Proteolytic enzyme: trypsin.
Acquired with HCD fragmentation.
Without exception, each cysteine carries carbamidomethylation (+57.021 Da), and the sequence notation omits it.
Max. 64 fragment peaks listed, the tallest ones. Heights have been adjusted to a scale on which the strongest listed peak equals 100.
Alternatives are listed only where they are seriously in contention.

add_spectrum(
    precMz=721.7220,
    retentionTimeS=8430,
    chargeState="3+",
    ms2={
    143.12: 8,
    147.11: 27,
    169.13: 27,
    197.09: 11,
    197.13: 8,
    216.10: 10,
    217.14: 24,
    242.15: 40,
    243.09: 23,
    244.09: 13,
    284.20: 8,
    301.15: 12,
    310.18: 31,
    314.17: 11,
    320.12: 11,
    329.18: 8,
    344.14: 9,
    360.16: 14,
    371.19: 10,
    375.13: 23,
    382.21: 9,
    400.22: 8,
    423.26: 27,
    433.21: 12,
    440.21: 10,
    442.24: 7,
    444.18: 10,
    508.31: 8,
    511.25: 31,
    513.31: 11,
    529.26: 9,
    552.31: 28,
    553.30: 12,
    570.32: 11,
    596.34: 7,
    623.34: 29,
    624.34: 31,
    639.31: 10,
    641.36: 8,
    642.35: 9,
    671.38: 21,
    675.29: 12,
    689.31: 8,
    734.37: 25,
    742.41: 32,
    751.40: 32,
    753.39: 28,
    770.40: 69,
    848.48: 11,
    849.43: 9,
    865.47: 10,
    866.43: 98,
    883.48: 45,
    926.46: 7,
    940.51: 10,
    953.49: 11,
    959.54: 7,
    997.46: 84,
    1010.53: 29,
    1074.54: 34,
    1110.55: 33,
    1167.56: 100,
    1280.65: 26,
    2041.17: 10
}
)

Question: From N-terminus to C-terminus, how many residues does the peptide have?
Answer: Number of residues: 20.

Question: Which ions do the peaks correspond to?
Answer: [(147.11, "y1"), (216.10, "int QS"), (242.15, "b2"), (244.09, "int DQ"), (284.20, "int LLG"), (310.18, "y2"), (314.17, "int AEL"), (329.18, "b3"), (360.16, "int LMD"), (371.19, "int LGAE"), (375.13, "int MDQ"), (382.21, "b4-H2O"), (400.22, "b4"), (423.26, "y3"), (513.31, "b5"), (552.31, "y4"), (570.32, "b6"), (623.34, "y5"), (641.36, "b7"), (734.37, "y6-NH3"), (751.40, "y6"), (770.40, "b8"), (865.47, "b9-H2O"), (866.43, "y7"), (883.48, "b9"), (997.46, "y8"), (1110.55, "y9"), (1167.56, "y10"), (1280.65, "y11")]

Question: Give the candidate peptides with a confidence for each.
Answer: LQSALGAELLGLMDQAELYK 90%

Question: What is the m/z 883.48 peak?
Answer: Assignment for m/z 883.48: b9, i.e. the first 9 residues (LQSALGAEL), charge 1+.